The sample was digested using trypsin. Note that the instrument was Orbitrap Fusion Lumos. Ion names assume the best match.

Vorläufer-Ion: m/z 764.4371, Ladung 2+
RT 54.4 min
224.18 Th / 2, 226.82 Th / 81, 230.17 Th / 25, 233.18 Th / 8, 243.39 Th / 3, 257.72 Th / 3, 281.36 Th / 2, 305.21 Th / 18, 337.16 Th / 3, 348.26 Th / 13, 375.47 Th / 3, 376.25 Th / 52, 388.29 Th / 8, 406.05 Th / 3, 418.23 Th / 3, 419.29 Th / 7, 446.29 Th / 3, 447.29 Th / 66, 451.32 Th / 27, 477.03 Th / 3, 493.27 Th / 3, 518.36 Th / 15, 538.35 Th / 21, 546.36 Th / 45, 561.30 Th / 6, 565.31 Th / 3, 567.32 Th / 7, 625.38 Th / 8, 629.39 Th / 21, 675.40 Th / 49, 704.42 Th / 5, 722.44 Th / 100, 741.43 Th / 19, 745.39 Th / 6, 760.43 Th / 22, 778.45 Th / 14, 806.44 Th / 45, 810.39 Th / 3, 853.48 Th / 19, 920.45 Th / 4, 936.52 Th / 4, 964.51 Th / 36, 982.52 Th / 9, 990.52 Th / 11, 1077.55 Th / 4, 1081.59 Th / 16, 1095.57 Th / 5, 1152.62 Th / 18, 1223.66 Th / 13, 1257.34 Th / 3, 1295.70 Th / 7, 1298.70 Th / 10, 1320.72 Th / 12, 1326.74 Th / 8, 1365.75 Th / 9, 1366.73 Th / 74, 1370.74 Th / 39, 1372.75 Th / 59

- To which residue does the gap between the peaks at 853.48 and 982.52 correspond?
  Gap of 129.04 observed, consistent with residue mass 129.04 for threonine (T) with formylation.

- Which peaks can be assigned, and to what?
  y1 at 451.32; y2 at 538.35; y3 at 625.38; y4 at 722.44; y5 at 853.48; y6 at 982.52; y7 at 1081.59; y8 at 1152.62; b1 at 376.25; b2 at 447.29; b3 at 546.36; b4 at 675.40; b5 at 806.44; b7 at 990.52; b8 at 1077.55; y4-H2O at 704.42; y6-H2O at 964.51; a1 at 348.26; a2 at 419.29; a3 at 518.36; a5 at 778.45; intact tag at 305.21

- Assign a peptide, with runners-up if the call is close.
  [+304.2071]-AAVT[+27.9949]MPSSK[+304.2071]
Est. probability: 90%

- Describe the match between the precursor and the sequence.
  The calculated m/z comes out at 764.4385, for an error of -1.8 ppm.